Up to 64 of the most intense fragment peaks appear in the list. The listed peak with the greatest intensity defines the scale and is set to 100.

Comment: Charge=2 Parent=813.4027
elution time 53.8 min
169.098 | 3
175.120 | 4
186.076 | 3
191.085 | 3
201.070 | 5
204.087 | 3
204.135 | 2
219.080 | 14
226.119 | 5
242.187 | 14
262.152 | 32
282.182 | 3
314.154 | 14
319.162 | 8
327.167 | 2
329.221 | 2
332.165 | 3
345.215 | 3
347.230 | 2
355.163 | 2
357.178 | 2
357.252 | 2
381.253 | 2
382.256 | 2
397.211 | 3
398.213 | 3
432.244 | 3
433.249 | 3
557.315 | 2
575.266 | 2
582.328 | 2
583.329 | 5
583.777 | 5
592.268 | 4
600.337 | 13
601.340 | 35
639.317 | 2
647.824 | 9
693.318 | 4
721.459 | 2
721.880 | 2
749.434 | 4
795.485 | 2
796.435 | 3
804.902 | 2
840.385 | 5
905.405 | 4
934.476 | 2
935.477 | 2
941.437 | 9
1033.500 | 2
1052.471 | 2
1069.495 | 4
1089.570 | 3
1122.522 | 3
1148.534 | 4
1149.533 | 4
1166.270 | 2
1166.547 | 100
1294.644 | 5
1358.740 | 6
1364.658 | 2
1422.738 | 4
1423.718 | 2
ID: MSIKPQTFTGGTDSR
Match confidence: 99%
Runners-up: n/a
Theoretical neutral mass: 1624.7879 Da | Explained intensity: 64%
Peaks accounted for: 175.120 (y1), 262.152 (y2), 592.268 (y6), 693.318 (y7), 840.385 (y8), 941.437 (y9), 1069.495 (y10), 1166.547 (y11), 583.777 (y11++), 1294.644 (y12), 647.824 (y12++), 219.080 (b2), 332.165 (b3), 557.315 (b5), 1364.658 (b13), 1052.471 (y10-NH3), 1148.534 (y11-H2O), 575.266 (y11-NH3++), 639.317 (y12-NH3++), 201.070 (b2-H2O), 314.154 (b3-H2O), 191.085 (a2), 226.119 (int. PQ), 242.187 (int. IK), 327.167 (int. PQT), 329.221 (int. SIK), 1149.533 (y11-H2O 13C)

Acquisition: The sample is from Bombyx mori. Conditions of this sample: material: whole animal; time: pupa, day 3 post-pupation; stage: pupa. Proteolysis was carried out with trypsin. Instrument: Orbitrap Exploris 480 (fragmentation by HCD).